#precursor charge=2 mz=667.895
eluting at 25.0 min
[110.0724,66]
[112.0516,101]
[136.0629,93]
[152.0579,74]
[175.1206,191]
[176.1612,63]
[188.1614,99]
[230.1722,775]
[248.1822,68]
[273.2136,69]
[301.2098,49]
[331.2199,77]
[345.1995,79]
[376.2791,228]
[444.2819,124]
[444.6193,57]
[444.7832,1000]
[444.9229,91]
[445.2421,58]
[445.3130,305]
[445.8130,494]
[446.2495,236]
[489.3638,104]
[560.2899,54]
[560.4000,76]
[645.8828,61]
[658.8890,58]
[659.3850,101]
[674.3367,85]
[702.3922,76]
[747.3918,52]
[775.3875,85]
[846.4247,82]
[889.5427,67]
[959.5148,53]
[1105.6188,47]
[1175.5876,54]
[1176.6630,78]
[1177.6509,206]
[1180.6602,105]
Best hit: [+229.1629]-TDNNTALK[+229.1629]
Confidence: confident
PTMs: a TMT 6/10/11-plex tag on the N-terminus and a TMT 6/10/11-plex tag on K8
Formula: C51[13C]8H101N13[15N]2O19
Theoretical neutral mass: 1333.7607 Da
Backbone bonds with an ion: 7 of 7
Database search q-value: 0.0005
Order not fixed by the main ion series: none
Interpreted peaks:
| m/z | ion |
|---|---|
| 230.1722 | tag ion |
| 446.2495 | b2 |
| 376.2791 | y1 |
| 489.3638 | y2 |
| 659.3850 | prec-17^2+ |
| 674.3367 | b4 |
| 775.3875 | b5 |
| 846.4247 | b6 |
| 331.2199 | b1 |
| 560.4000 | y3 |
| 889.5427 | y6 |
| 658.8890 | prec-18^2+ |
| 560.2899 | b3 |
| 959.5148 | b7 |
| 747.3918 | a5 |

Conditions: The peptides result from digestion with trypsin. Fragmentation was carried out by HCD.